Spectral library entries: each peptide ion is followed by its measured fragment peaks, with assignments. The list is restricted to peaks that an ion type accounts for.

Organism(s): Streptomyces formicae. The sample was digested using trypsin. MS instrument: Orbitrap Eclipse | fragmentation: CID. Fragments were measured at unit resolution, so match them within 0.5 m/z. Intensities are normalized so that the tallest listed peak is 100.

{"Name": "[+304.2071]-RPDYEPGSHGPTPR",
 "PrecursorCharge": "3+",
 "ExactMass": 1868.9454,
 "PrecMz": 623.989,
 "msms": [[272.12, 5.1, "y2"], [337.18, 100.0, "b3++"], [418.72, 7.7, "b4++"], [453.25, 33.3, "y9++"], [461.32, 4.6, "b1"], [483.23, 87.9, "b5++"], [527.38, 25.4, "y5"], [599.25, 9.5, "y11++"], [604.06, 71.1, "b8++"], [618.08, 32.5, "parent-H2O+++"], [672.35, 13.6, "b9++"], [700.92, 9.2, "b10++"], [751.33, 4.4, "y7"], [799.90, 4.7, "b12++"], [808.48, 5.1, "y8"], [819.44, 5.6, "b4-NH3"], [848.35, 11.8, "b13++"], [905.43, 78.0, "y9"], [906.48, 20.3, "y9 isotope"], [948.47, 5.3, "b5-NH3"], [965.45, 15.4, "b5"], [966.45, 6.0, "b5 isotope"], [1034.50, 5.0, "y10"], [1197.60, 54.7, "y11"], [1198.55, 25.2, "y11 isotope"]]}
ID confidence: 0.99

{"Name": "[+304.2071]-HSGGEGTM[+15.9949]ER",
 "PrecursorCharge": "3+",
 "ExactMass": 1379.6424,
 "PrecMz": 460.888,
 "msms": [[175.13, 4.3, "y1"], [221.58, 10.6, "b1++"], [305.21, 3.4, "y5++"], [322.16, 11.8, "b4++"], [360.74, 12.5, "y6-H2O++"], [386.81, 40.3, "b5++"], [415.14, 12.3, "b6++"], [442.22, 31.0, "b1"], [455.01, 100.0, "parent-H2O+++"], [539.26, 2.5, "b8++"], [552.27, 4.8, "y4"], [609.28, 27.0, "y5"], [610.12, 4.5, "y5 isotope"], [738.36, 5.6, "y6"], [795.33, 8.8, "y7"], [796.24, 2.0, "y7 isotope"], [852.35, 7.4, "y8"], [939.36, 2.8, "y9"]]}
ID confidence: 0.99

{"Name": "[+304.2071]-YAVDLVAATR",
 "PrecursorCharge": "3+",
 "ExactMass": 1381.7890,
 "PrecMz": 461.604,
 "msms": [[175.08, 2.7, "y1"], [276.14, 8.8, "y2"], [315.63, 5.9, "y6++"], [347.13, 33.3, "y3"], [373.16, 6.8, "y7++"], [400.29, 4.9, "y4-H2O"], [418.25, 98.9, "y4"], [419.21, 13.0, "y4 isotope"], [433.73, 55.5, "b5++"], [483.25, 100.0, "b6++"], [517.27, 29.7, "y5"], [518.89, 71.1, "b7++"], [539.33, 10.8, "b2"], [540.37, 1.5, "b2 isotope"], [554.31, 13.9, "b8++"], [604.89, 8.0, "b9++"], [630.43, 3.1, "y6"], [638.38, 12.5, "b3"], [639.47, 1.7, "b3 isotope"], [745.37, 5.4, "y7"], [746.41, 1.1, "y7 isotope"], [753.41, 27.8, "b4"], [754.27, 6.1, "b4 isotope"], [866.47, 18.7, "b5"]]}
ID confidence: 0.99

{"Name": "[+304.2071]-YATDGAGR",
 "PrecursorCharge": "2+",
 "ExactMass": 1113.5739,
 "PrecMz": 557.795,
 "msms": [[175.10, 1.6, "y1"], [215.09, 2.2, "y2-NH3"], [343.14, 2.3, "y4-NH3"], [360.17, 91.6, "y4"], [468.24, 8.1, "b1"], [539.27, 4.8, "b2"], [548.80, 17.1, "parent-H2O++"], [640.38, 3.0, "b3"], [647.30, 8.2, "y7"], [755.37, 100.0, "b4"], [756.35, 4.5, "b4 isotope"], [812.44, 3.2, "b5"], [883.41, 10.5, "b6"], [940.49, 7.3, "b7"]]}
ID confidence: 0.99

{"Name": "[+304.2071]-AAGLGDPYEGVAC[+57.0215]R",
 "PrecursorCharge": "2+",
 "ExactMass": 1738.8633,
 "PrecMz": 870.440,
 "msms": [[376.25, 5.7, "b1"], [447.26, 5.0, "b2"], [504.29, 3.5, "b3"], [562.24, 8.0, "y5"], [617.39, 6.8, "b4"], [674.42, 3.6, "b5"], [789.45, 81.6, "b6"], [790.33, 3.4, "b6 isotope"], [861.46, 3.0, "parent-H2O++"], [951.45, 100.0, "y8"], [952.44, 15.8, "y8 isotope"], [1066.36, 2.2, "y9"], [1123.43, 7.4, "y10"], [1178.55, 6.9, "b9"], [1236.53, 2.9, "y11"], [1293.60, 6.5, "y12"], [1334.62, 2.9, "b11"], [1364.58, 9.1, "y13"], [1365.66, 1.6, "y13 isotope"], [1405.75, 1.5, "b12"]]}
ID confidence: 0.99